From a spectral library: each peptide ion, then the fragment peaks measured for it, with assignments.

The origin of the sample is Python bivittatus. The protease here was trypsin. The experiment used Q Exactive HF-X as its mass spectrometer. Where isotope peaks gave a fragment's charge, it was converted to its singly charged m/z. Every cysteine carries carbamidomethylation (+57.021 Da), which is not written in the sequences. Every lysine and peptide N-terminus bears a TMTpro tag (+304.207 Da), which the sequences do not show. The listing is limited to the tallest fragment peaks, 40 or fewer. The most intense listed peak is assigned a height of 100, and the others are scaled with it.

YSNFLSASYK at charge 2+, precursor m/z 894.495
230.170 21
233.180 11
305.214 16 tag ion
388.288 4
440.283 12 a1+
451.320 26 y1+
468.278 29 b1+
555.310 10 b2+
614.383 16 y2+
669.353 20 b3+
701.415 28 y3+
772.453 18 y4+
788.426 15 a4+
816.421 33 b4+
859.485 33 y5+
901.510 6 a5+
929.506 31 b5+
972.568 16 y6+
998.528 5 b6-H2O+
1016.538 18 b6+
1069.564 10 b7-H2O+
1087.574 13 b7+
1119.637 8 y7+
1156.597 6 b8-H2O+
1174.605 13 b8+
1233.679 5 y8+
1309.680 3 a9+
1319.657 4 b9-H2O+
1320.718 12 y9+
1337.669 3 b9+
1483.773 6
1555.805 4
1558.817 6
1609.828 10
1612.841 7
1615.841 4
1626.845 49
1631.861 77
1769.958 9
1787.981 100 precursor+
ID confidence: high, 99%